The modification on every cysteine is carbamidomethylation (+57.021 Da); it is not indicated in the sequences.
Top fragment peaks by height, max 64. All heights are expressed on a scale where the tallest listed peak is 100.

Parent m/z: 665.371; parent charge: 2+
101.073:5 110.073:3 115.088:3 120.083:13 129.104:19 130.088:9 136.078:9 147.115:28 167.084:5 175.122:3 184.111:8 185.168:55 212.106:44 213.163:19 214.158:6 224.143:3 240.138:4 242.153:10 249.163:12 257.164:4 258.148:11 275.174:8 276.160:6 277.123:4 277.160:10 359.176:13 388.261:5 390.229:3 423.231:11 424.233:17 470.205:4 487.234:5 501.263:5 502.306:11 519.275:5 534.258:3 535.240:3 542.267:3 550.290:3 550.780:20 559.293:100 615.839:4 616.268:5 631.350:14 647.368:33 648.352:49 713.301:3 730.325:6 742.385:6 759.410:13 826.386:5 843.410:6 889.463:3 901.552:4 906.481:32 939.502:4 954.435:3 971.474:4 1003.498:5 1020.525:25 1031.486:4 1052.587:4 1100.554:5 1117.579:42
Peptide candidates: {"VLPNFQENLQK": "confident, 99%"}
Modifications: none | Share of listed intensity explained: 69% | Bonds covered: 10 of 10 | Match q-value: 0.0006 | Order taken from the database: none
Marked peaks: 101.073 immonium Q | 120.083 immonium F | 129.104 y1-H2O | 130.088 y1-NH3 | 147.115 y1 | 184.111 PN-CO internal | 185.168 a2 | 212.106 PN internal | 213.163 b2 | 214.158 LQ-CO internal | 242.153 LQ internal | 257.164 y2-H2O | 258.148 y2-NH3 | 275.174 y2 | 359.176 PNF internal | 388.261 y3 | 487.234 PNFQ internal | 502.306 y4 | 550.290 y9-H2O(2+) | 550.780 y9-NH3(2+) | 559.293 y9(2+) | 615.839 y10(2+) | 631.350 y5 | 730.325 PNFQEN internal | 742.385 y6-NH3 | 759.410 y6 | 906.481 y7 | 1003.498 y8-NH3 | 1020.525 y8 | 1100.554 y9-NH3 | 1117.579 y9

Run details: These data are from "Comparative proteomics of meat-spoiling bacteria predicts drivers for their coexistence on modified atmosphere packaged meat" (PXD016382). Recorded for this sample: material: bacterial cells; medium: meat simulation medium; time: exponential growth phase. Cleavage enzyme: trypsin. Peptides were fragmented with HCD and the spectra were recorded on Q Exactive HF-X.